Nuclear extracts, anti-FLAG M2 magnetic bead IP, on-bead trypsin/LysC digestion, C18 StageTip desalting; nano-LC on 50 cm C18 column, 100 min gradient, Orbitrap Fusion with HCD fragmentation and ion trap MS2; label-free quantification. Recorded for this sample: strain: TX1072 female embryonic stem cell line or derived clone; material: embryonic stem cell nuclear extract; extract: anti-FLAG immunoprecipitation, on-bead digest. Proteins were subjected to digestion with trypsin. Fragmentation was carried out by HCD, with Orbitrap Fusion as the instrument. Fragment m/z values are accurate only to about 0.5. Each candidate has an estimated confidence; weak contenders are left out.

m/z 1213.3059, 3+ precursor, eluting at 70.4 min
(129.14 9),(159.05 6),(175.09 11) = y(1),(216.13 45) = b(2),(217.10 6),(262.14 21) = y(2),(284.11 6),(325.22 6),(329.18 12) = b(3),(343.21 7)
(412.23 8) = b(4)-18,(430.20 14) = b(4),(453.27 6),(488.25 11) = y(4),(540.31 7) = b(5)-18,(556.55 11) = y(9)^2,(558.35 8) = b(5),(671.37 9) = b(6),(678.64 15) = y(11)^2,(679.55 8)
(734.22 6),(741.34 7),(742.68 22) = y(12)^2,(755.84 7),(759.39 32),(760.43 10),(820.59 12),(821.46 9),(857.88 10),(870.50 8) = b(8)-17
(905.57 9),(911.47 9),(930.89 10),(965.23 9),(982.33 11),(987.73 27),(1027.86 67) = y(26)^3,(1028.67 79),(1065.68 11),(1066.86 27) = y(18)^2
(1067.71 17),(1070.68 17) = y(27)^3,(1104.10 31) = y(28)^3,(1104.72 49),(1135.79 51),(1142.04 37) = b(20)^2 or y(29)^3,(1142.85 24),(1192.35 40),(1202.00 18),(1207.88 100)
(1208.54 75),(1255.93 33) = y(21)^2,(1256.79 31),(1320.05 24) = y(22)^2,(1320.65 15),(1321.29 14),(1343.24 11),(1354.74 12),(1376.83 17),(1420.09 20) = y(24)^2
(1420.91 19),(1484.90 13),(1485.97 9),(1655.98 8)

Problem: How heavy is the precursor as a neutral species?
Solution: Applying (m/z − 1.00728) × 3 yields 3636.896 Da.

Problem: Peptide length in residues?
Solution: 31 residues long.

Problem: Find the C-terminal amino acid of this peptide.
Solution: Arginine, i.e. R.

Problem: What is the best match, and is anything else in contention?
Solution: SQITQLESLKQLHGFTITEQPFPLQREPESR 99%

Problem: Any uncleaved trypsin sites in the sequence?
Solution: 2 skipped, after K10 and R26.

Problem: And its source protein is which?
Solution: Centrosomal protein of 55 kDa (Cep55, Q8BT07), residues 388 to 418.